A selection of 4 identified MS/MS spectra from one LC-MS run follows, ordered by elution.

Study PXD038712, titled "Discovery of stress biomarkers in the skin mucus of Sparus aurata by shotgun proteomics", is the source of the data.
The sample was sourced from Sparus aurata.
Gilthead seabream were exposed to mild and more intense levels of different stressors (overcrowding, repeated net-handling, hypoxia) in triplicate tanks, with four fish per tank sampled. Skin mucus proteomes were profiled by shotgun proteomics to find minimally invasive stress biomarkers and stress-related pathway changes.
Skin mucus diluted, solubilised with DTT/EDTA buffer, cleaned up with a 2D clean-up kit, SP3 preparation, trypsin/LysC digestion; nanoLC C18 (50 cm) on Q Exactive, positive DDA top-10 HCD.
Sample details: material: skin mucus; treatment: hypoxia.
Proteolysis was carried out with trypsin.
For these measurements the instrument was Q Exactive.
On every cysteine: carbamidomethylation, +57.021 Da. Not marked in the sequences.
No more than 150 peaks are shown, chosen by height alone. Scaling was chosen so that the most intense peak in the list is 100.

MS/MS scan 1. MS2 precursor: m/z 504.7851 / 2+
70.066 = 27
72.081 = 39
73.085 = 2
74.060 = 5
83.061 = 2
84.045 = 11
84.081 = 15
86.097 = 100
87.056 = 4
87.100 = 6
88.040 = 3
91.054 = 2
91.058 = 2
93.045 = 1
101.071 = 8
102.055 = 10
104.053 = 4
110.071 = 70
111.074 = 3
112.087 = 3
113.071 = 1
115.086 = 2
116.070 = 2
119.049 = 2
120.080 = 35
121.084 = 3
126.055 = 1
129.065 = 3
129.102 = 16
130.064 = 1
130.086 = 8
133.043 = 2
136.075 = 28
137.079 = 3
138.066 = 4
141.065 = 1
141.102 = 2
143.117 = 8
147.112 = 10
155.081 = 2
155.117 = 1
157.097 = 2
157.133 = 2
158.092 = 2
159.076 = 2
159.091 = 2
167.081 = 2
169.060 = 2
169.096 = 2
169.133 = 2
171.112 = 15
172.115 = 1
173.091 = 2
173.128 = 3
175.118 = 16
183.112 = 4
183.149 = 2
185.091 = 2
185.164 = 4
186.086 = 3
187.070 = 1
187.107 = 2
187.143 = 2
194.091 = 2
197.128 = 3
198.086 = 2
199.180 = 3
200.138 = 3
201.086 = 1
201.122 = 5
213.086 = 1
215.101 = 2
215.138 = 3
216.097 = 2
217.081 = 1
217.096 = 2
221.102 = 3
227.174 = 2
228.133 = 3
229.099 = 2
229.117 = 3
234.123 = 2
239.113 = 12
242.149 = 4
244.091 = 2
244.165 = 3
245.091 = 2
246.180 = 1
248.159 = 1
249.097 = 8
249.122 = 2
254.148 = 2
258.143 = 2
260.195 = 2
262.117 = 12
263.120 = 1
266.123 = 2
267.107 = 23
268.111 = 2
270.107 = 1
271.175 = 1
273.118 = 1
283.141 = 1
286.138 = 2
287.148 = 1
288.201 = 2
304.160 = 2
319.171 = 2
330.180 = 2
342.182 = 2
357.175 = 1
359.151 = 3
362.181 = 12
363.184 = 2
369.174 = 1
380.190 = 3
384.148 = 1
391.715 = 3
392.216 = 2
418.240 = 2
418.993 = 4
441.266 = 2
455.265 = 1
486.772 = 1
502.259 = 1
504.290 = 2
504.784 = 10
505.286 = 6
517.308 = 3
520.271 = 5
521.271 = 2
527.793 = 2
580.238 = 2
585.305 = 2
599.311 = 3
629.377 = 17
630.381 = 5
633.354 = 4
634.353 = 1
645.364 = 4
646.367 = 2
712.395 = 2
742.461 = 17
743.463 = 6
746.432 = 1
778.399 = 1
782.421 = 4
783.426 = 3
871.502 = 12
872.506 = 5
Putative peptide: HELPMLIR 95%
Annotated peaks:
| m/z | ion |
|---|---|
| 70.066 | P immonium |
| 84.045 | E-H2O immonium |
| 86.097 | L/I immonium |
| 87.100 | L/I immonium isotope |
| 102.055 | E immonium |
| 104.053 | M immonium |
| 110.071 | H immonium |
| 111.074 | H immonium isotope |
| 112.087 | R-NH3 immonium |
| 158.092 | y1-NH3 |
| 175.118 | y1 |
| 199.180 | LI-CO internal |
| 227.174 | LI internal |
| 229.099 | PM internal |
| 239.113 | a2 |
| 249.097 | b2-H2O |
| 267.107 | b2 |
| 268.111 | b2 isotope |
| 271.175 | y2-NH3 |
| 288.201 | y2 |
| 342.182 | LPM internal |
| 362.181 | b3-H2O |
| 363.184 | b3-H2O isotope |
| 380.190 | b3 |
| 455.265 | LPML internal |
| 504.784 | precursor 2+ |
| 505.286 | precursor 2+ isotope |
| 629.377 | y5 |
| 630.381 | y5 isotope |
| 742.461 | y6 |
| 743.463 | y6 isotope |
| 871.502 | y7 |
| 872.506 | y7 isotope |

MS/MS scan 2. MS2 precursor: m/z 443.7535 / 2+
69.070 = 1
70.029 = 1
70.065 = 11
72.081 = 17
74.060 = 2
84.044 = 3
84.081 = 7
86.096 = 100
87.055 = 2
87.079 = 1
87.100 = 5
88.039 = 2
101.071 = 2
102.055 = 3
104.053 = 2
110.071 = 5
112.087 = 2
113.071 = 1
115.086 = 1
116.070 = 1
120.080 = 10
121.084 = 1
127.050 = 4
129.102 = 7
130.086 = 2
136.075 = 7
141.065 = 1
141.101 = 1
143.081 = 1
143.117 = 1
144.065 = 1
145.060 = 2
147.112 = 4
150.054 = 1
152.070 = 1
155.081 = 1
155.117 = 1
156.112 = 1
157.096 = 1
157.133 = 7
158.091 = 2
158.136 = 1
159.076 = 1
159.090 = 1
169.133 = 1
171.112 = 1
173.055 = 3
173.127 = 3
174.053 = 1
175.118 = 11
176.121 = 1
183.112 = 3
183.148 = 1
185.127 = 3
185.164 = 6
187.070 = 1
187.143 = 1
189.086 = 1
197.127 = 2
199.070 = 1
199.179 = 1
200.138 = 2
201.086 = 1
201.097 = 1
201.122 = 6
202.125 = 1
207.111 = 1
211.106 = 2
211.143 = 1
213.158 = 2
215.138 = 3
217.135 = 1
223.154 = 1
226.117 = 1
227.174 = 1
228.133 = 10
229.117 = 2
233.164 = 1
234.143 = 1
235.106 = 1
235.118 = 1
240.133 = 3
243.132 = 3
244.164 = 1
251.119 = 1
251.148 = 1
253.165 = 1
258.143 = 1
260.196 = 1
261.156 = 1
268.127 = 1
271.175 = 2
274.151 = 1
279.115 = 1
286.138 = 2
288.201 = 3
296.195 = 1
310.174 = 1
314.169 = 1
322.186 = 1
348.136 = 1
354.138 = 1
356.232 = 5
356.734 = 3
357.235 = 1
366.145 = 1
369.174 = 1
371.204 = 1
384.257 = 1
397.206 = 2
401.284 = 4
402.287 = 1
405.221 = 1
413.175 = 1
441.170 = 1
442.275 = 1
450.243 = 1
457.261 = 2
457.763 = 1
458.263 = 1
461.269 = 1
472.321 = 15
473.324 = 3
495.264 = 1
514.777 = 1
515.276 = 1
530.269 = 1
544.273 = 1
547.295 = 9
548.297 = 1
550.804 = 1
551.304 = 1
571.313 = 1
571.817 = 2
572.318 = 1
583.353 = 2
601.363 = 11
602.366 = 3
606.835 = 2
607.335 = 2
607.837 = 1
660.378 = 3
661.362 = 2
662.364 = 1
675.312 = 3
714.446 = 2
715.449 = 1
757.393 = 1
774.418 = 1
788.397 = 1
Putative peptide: GDLEALIR 99%
Annotated peaks:
| m/z | ion |
|---|---|
| 84.044 | E-H2O immonium |
| 86.096 | L/I immonium |
| 87.100 | L/I immonium isotope |
| 88.039 | D immonium |
| 102.055 | E immonium |
| 112.087 | R-NH3 immonium |
| 145.060 | a2 |
| 157.133 | AL-CO internal |
| 158.091 | y1-NH3 |
| 158.136 | AL-CO internal isotope |
| 173.055 | b2 |
| 175.118 | y1 |
| 176.121 | y1 isotope |
| 185.127 | AL internal |
| 199.179 | LI-CO internal |
| 201.086 | EA internal |
| 201.122 | DL-CO internal |
| 202.125 | DL-CO internal isotope |
| 215.138 | LE-CO internal |
| 227.174 | LI internal |
| 229.117 | DL internal |
| 243.132 | LE internal |
| 258.143 | a3 |
| 268.127 | b3-H2O |
| 271.175 | y2-NH3 |
| 286.138 | b3 |
| 288.201 | y2 |
| 314.169 | LEA internal |
| 384.257 | y3-NH3 |
| 401.284 | y3 |
| 402.287 | y3 isotope |
| 472.321 | y4 |
| 473.324 | y4 isotope |
| 583.353 | y5-H2O |
| 601.363 | y5 |
| 602.366 | y5 isotope |
| 714.446 | y6 |
| 715.449 | y6 isotope |

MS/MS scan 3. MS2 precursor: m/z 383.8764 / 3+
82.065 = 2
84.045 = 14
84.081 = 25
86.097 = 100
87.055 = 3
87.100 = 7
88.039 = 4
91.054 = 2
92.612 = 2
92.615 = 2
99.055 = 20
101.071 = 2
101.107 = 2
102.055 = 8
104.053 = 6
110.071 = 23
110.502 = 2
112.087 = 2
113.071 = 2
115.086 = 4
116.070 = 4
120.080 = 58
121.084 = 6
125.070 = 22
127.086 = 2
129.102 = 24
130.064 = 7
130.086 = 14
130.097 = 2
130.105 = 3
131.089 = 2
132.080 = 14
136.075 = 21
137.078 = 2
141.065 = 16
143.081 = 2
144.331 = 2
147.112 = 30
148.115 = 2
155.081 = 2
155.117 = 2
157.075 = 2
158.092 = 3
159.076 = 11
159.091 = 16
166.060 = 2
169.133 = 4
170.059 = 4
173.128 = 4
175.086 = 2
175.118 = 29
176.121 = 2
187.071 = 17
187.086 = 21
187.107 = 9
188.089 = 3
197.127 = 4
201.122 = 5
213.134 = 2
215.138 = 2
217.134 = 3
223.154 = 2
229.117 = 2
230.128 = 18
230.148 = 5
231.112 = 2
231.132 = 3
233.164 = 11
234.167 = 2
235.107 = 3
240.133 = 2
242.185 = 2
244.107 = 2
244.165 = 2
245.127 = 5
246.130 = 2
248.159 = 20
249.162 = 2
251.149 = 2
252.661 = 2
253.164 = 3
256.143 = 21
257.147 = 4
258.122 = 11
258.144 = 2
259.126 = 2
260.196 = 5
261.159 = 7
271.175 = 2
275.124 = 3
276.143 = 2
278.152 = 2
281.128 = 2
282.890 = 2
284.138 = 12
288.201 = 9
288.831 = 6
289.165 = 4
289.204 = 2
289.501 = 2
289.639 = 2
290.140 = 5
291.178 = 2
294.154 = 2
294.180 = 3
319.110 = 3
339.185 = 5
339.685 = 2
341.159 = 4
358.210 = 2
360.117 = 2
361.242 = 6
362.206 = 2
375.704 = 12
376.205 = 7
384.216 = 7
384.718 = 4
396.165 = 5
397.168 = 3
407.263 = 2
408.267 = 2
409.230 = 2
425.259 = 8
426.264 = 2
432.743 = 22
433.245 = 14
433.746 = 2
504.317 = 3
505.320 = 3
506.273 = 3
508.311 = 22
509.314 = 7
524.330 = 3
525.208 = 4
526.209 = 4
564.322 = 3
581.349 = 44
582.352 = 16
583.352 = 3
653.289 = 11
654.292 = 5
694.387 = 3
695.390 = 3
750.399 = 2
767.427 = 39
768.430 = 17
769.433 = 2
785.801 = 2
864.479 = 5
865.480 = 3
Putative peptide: ADVPWGVHLR 99%
Annotated peaks:
| m/z | ion |
|---|---|
| 86.097 | L/I immonium |
| 87.100 | L/I immonium isotope |
| 88.039 | D immonium |
| 110.071 | H immonium |
| 112.087 | R-NH3 immonium |
| 158.092 | y1-NH3 |
| 159.076 | a2 |
| 159.091 | W immonium |
| 175.118 | y1 |
| 176.121 | y1 isotope |
| 187.071 | b2 |
| 213.134 | y3 2+ |
| 258.144 | a3 |
| 271.175 | y2-NH3 |
| 288.201 | y2 |
| 288.831 | y7 3+ |
| 289.165 | y7 3+ isotope |
| 289.204 | y2 isotope |
| 289.501 | y7 3+ 2nd isotope |
| 291.178 | y5 2+ |
| 294.154 | GVH internal |
| 341.159 | PWG internal |
| 375.704 | y6-NH3 2+ |
| 376.205 | y6-NH3 2+ isotope |
| 425.259 | y3 |
| 426.264 | y3 isotope |
| 432.743 | y7 2+ |
| 433.245 | y7 2+ isotope |
| 433.746 | y7 2+ 2nd isotope |
| 524.330 | y4 |
| 564.322 | y5-NH3 |
| 581.349 | y5 |
| 582.352 | y5 isotope |
| 583.352 | y5 2nd isotope |
| 750.399 | y6-NH3 |
| 767.427 | y6 |
| 768.430 | y6 isotope |
| 769.433 | y6 2nd isotope |
| 864.479 | y7 |
| 865.480 | y7 isotope |

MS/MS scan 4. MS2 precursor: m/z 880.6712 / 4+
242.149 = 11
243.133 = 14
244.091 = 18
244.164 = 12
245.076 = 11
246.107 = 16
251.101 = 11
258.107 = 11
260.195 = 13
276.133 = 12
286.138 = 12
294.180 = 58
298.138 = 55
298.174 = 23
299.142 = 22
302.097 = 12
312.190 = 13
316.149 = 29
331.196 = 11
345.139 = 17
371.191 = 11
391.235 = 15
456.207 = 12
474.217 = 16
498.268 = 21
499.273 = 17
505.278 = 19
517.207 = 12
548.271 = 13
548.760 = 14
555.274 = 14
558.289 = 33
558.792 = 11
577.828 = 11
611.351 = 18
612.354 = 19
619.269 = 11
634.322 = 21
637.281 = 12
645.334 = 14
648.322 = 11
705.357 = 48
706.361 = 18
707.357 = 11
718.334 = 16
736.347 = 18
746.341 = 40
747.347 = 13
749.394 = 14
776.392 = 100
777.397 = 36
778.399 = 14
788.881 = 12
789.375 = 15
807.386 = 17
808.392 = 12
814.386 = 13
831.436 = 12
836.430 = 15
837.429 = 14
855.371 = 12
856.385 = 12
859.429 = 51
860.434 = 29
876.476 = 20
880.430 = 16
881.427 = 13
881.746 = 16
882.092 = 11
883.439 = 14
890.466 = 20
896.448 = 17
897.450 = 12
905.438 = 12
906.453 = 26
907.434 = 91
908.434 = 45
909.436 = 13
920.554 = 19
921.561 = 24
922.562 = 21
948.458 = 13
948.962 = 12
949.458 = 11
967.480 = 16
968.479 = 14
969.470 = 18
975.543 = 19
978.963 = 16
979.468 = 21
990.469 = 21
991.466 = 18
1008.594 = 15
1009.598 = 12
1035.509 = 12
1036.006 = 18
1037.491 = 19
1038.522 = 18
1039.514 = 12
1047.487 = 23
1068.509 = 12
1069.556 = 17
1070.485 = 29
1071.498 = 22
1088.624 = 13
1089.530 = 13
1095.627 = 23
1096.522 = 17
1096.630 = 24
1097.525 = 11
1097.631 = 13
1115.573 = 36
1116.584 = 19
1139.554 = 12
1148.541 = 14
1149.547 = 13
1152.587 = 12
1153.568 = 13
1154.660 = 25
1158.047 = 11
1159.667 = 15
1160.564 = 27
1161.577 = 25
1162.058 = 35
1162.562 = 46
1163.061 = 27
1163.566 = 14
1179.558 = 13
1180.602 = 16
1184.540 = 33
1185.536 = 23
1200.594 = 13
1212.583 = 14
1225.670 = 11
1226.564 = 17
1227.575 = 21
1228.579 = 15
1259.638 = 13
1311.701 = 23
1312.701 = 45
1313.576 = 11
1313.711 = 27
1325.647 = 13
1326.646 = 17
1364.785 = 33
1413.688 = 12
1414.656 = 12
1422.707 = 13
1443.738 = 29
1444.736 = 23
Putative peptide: TSGLDYVAVMPPHIADDLPLTENYMAAENMLK 90%
Annotated peaks:
| m/z | ion |
|---|---|
| 246.107 | b3 |
| 260.195 | y2 |
| 286.138 | GLD internal |
| 294.180 | PLT-H2O internal |
| 302.097 | ADD internal |
| 312.190 | PLT internal |
| 345.139 | TEN internal |
| 391.235 | y3 |
| 456.207 | b5-H2O |
| 474.217 | b5 |
| 505.278 | y4 |
| 555.274 | PLTEN internal |
| 619.269 | b6-H2O |
| 634.322 | y5 |
| 637.281 | b6 |
| 705.357 | y6 |
| 706.361 | y6 isotope |
| 718.334 | b7-H2O |
| 736.347 | b7 |
| 776.392 | y7 |
| 777.397 | y7 isotope |
| 778.399 | y7 2nd isotope |
| 789.375 | b8-H2O |
| 807.386 | b8 |
| 808.392 | b8 isotope |
| 906.453 | b9 |
| 907.434 | y8 |
| 908.434 | y8 isotope |
| 909.436 | y8 2nd isotope |
| 948.458 | b18 2+ |
| 948.962 | b18 2+ isotope |
| 949.458 | b18 2+ 2nd isotope |
| 1037.491 | b10 |
| 1184.540 | y10 |
| 1185.536 | y10 isotope |
| 1313.576 | y11 |